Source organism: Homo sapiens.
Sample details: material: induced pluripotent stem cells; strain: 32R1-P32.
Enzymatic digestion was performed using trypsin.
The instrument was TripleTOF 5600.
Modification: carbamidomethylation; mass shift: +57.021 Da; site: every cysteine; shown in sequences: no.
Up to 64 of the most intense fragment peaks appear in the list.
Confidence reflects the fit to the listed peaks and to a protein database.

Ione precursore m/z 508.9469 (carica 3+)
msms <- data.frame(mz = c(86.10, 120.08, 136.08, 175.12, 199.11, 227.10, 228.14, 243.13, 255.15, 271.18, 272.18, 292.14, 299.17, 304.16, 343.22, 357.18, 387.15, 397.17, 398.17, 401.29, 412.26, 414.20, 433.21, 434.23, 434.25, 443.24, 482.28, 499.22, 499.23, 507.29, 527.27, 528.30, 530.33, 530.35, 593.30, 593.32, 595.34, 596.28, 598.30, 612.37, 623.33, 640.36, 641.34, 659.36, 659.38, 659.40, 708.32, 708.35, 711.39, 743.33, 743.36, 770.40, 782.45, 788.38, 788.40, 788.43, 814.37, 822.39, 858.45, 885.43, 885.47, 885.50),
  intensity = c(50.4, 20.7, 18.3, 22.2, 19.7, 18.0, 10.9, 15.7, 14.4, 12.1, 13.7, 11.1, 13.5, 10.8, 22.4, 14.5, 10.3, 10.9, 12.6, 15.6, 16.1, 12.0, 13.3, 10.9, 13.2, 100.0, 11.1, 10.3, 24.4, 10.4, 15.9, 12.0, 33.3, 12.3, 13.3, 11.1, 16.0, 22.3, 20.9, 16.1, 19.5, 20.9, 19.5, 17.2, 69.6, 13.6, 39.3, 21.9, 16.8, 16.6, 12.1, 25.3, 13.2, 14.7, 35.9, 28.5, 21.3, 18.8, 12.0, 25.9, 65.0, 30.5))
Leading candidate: LENLGIPEEELLR 99%
Share of listed intensity explained: 36%; Bond coverage: 9 of 12; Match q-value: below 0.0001; Measured neutral mass: 1523.819 Da; Order not shown by the fragments: L1-E2, G5-I6
What each peak is:
175.12,y1
401.29,y3
530.33,y4
659.38,y5
788.40,y6
885.47,y7
443.24,y7(2+)
528.30,y9(2+)
243.13,b2
357.18,b3
640.36,b6
271.18,y2-17
770.40,y6-18
434.23,y7-18(2+)
414.20,int(ENLG)